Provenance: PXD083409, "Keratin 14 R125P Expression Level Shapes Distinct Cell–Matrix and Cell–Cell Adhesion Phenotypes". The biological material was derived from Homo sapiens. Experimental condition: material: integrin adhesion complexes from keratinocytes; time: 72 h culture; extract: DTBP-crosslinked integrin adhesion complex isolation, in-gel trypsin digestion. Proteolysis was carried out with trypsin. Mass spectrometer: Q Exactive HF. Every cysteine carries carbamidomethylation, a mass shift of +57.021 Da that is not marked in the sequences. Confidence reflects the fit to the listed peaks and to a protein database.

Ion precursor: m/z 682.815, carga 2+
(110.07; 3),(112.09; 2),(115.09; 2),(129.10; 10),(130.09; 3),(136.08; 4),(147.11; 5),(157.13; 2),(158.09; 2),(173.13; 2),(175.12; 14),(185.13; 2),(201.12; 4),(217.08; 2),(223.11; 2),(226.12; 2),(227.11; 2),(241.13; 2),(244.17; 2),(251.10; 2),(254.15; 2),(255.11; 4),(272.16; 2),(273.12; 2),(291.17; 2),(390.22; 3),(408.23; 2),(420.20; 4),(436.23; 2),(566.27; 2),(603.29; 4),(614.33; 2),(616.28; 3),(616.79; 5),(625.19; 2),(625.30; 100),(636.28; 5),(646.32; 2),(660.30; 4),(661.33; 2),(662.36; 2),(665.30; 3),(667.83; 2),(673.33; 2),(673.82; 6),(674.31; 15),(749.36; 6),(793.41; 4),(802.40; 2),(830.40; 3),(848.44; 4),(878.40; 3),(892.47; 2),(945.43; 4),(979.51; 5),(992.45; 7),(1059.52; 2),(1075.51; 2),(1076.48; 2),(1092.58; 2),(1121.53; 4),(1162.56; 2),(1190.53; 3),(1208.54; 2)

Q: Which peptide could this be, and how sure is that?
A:
1) N[Deamidated]TRNEISEMNR - 99%

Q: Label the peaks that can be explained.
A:
| m/z | ion |
|---|---|
| 175.12 | y(1) |
| 420.20 | y(3) |
| 636.28 | y(5) |
| 749.36 | y(6) |
| 878.40 | y(7) |
| 992.45 | y(8) |
| 625.30 | y(10)(2+) |
| 217.08 | b(2) |
| 945.43 | b(8) |
| 1076.48 | b(9) |
| 158.09 | y(1)-NH3 |
| 566.27 | y(9)-NH3(2+) |
| 616.79 | y(10)-NH3(2+) |
| 673.82 | precursor-H2O(2+) |
| 674.31 | precursor-NH3(2+) |
| 173.13 | internal-IS-CO |
| 201.12 | internal-IS |
| 112.09 | imm R-NH3 |

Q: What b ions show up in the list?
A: b2, b8 and b9.

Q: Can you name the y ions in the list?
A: y1, y3, y5, y6, y7, y8 and y10.

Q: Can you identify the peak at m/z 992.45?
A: m/z: 992.45 | Ion: y(8) | Description: the last 8 residues (NEISEMNR), charge 1+